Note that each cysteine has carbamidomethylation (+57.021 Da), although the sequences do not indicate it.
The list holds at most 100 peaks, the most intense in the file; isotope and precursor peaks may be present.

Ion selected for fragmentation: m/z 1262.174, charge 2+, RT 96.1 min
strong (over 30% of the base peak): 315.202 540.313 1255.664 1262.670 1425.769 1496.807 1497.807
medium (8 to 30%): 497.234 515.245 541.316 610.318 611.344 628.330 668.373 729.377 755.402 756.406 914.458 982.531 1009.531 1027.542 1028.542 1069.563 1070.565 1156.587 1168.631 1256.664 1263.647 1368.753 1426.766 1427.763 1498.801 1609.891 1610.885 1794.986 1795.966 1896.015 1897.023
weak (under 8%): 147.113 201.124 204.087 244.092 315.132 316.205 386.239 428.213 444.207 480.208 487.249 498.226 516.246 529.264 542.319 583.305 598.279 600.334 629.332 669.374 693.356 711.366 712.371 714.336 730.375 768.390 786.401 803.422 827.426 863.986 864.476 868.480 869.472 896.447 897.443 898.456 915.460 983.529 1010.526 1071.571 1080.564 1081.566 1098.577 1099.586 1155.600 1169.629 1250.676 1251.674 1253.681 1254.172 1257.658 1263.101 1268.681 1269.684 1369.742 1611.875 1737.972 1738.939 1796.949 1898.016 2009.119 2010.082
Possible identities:
1. SIDQALTGQIAGLSVSNISGAPGAPAK | very strong, 99%
Elemental formula: C108H183N31O38; Monoisotopic mass: 2522.3340 Da; Bond coverage: 21 of 26; Measured neutral mass: 2522.333 Da
Annotation:
147.113: y1
315.202: y3
386.239: y4
540.313: y6
668.373: y8
755.402: y9
868.480: y10
982.531: y11
1069.563: y12
1168.631: y13
1255.664: y14
1368.753: y15
1425.769: y16
1496.807: y17
1609.891: y18
869.472: y19^2
1896.015: y21
2009.119: y22
201.124: b2
444.207: b4
515.245: b5
628.330: b6
729.377: b7
786.401: b8
914.458: b9
1027.542: b10
1098.577: b11
1155.600: b12
1268.681: b13
497.234: b5-H2O
610.318: b6-H2O
711.366: b7-H2O
768.390: b8-H2O
896.447: b9-H2O
1009.531: b10-H2O
1080.564: b11-H2O
1250.676: b13-H2O
487.249: a5
600.334: a6
244.092: int. DQ
315.132: int. DQA
428.213: int. IDQA
316.205: y3+i
516.246: b5+i
541.316: y6+i
542.319: y6+2i
629.332: b6+i
669.374: y8+i
712.371: b7-H2O+i
730.375: b7+i
756.406: y9+i
897.443: b9-H2O+i
915.460: b9+i
983.529: y11+i
1010.526: b10-H2O+i
1028.542: b10+i
1070.565: y12+i
1071.571: y12+2i
1081.566: b11-H2O+i
1099.586: b11+i
1169.629: y13+i
1251.674: b13-H2O+i
1256.664: y14+i
1257.658: y14+2i
1269.684: b13+i
1426.766: y16+i
1427.763: y16+2i
1497.807: y17+i
1498.801: y17+2i
1610.885: y18+i
1611.875: y18+2i
1897.023: y21+i
1898.016: y21+2i

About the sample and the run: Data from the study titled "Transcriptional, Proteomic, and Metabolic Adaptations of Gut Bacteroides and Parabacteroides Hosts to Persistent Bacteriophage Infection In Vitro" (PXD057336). Proteins were cut into peptides with trypsin. Instrument: Orbitrap Exploris 480 (fragmentation by HCD).